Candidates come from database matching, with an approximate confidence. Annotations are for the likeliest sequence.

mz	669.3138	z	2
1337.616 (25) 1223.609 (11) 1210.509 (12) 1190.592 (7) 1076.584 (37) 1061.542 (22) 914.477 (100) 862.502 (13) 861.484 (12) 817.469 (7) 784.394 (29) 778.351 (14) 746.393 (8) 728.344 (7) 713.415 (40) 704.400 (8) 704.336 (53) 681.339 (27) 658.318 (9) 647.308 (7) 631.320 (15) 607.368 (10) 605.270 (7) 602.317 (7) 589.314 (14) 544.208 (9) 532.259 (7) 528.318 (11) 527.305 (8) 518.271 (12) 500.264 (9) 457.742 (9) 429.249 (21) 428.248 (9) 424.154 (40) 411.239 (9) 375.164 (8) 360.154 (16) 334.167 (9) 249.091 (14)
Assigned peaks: y4 518.271, y5 589.314, y6 704.336, y8 914.477, y8(2+) 457.742, y9 1061.542, y10 1190.592, b3 424.154, y4-H2O 500.264, b3-CH4SO 360.154, a2 249.091, precursor 1337.616, internal-PLN(+0.98)AHF 681.339
Call: M(+15.99)EFPLN(+0.98)AHFSK (0.99)
Error: +0.7 ppm | Bond coverage: 6 of 10 | Species: Mus musculus | Precursor neutral mass: 1336.613 Da

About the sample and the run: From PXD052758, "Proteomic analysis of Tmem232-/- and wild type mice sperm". The sample was obtained from Mus musculus. Protease for the digest: trypsin. Instrument = timsTOF Pro. Multiply charged fragments may be listed at their singly charged m/z, since the data were charge-deconvoluted.